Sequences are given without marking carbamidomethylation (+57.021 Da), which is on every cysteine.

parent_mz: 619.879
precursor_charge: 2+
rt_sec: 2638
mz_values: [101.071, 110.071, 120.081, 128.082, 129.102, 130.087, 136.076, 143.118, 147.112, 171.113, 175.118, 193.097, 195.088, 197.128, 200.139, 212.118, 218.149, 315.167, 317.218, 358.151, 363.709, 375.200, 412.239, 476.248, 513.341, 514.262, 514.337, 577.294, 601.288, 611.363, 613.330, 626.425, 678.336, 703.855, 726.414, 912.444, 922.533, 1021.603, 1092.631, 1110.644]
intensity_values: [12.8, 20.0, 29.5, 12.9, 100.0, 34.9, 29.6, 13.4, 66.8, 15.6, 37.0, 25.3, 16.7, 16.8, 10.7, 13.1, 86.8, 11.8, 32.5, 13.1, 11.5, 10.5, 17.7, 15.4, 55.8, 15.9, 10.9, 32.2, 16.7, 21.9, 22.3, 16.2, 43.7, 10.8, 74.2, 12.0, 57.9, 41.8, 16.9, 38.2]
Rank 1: KGEAQVIPVVAK - very strong, 99%
Modified residues: none
Theoretical neutral mass: 1237.7394 Da
Matched intensity: 69%
Backbone bonds with an ion: 9 of 11
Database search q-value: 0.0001
Taxon: Marchantia polymorpha
Order taken from the database: G2-E3, A4-Q5
Peak annotations: immonium Q 101.07, y1-H2O 129.10, y1-NH3 130.09, internal VA-CO 143.12, y1 147.11, internal VA 171.11, internal PV 197.13, y2-H2O 200.14, y2 218.15, b3 315.17, y3 317.22, b7++ 363.71, b8++ 412.24, y5 513.34, b5 514.26, parent-NH3++ 611.36, b6 613.33, y6 626.43, b7 726.41, b9 922.53, b10 1021.60, b11 1092.63, y11 1110.64

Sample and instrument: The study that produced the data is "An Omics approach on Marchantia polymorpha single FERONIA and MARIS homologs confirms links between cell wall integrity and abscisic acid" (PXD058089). The sample is from Marchantia polymorpha. Conditions of this sample: run type: fraction series; material: thallus with rhizoids; pooled conditions: Tak-1, Tak-2, Mpfer-1, Mpmri-1; extract: strong cation exchange fractionation; fraction: SCX fraction 7. Protein digestion was performed with trypsin. The fragmentation method was HCD, and the measurements were made on Q Exactive Plus.